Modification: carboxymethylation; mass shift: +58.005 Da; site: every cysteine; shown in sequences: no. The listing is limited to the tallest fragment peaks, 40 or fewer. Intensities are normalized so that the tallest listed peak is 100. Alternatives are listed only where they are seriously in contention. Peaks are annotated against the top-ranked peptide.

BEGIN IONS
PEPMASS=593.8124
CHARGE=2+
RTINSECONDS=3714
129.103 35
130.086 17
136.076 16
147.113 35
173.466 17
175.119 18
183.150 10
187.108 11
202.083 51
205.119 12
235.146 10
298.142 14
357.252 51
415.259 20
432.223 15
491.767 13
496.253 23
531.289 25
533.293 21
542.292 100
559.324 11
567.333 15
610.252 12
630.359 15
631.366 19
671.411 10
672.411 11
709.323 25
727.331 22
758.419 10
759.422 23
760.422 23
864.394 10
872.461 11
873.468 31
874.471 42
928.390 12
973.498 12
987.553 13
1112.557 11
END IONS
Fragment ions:
175.119 → y1 +R
432.223 → y3 +QE
531.289 → y4 +V
630.359 → y5 +V
758.419 → y6 +Q
872.461 → y7 +N
202.083 → b2 +SN
298.142 → b3-NH3
Rank 1: SNLNQVVQER
Est. probability: 99%
Modified residues: none
Monoisotopic mass: 1185.6102 Da
Intensity explained: 19%
Backbone bonds with an ion: 7 of 9
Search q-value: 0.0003
Organism: Homo sapiens

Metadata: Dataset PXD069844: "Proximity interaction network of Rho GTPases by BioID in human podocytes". The biological material was derived from Homo sapiens. Conditions of this sample: material: immortalized podocytes, streptavidin pulldown; treatment: BioID bait Rac1; genotype: wild type. Digestion: trypsin. Which instrument? Orbitrap Fusion.